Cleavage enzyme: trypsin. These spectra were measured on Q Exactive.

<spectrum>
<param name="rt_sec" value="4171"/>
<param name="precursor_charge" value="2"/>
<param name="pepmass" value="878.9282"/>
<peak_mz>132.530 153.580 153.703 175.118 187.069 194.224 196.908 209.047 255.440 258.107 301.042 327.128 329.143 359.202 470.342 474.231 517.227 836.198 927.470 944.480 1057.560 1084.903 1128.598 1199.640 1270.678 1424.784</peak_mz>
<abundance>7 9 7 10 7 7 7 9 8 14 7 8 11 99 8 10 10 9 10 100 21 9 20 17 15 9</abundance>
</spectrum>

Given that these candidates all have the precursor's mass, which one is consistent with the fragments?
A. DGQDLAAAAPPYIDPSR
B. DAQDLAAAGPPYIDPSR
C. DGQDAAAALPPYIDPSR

Select C (DGQDAAAALPPYIDPSR).

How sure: 99%
Explained peaks: y1 (175.118), internal DA (187.069), internal DAA (258.107), internal DAAA (329.143), y3 (359.202), y4 (474.231), y8 (944.480), y9 (1057.560), y10 (1128.598), y11 (1199.640), y12 (1270.678)